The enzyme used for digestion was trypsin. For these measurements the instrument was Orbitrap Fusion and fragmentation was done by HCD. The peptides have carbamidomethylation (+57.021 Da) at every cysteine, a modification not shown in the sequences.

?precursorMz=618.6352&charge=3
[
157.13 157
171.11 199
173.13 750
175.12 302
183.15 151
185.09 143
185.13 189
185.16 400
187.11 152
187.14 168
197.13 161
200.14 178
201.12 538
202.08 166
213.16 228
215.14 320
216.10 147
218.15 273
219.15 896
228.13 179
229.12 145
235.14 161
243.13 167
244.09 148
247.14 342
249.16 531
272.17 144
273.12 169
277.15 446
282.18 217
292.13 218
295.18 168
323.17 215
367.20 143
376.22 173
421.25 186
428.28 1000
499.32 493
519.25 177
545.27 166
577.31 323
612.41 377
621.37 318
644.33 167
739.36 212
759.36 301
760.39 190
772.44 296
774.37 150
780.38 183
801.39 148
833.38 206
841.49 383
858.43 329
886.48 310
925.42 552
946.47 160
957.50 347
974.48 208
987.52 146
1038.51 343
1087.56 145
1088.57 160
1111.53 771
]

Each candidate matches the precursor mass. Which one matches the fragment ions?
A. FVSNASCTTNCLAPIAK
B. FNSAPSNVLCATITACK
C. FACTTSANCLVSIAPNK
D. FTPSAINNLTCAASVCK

A, that is, FVSNASCTTNCLAPIAK.

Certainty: secure
Peak assignments:
mz,ion
200.14,y2-H2O
201.12,y2-NH3
218.15,y2
219.15,a2
247.14,b2
273.12,int SNA
282.18,int LAP
428.28,y4
499.32,y5
519.25,b5
612.41,y6
772.44,y7
886.48,y8
987.52,y9
1088.57,y10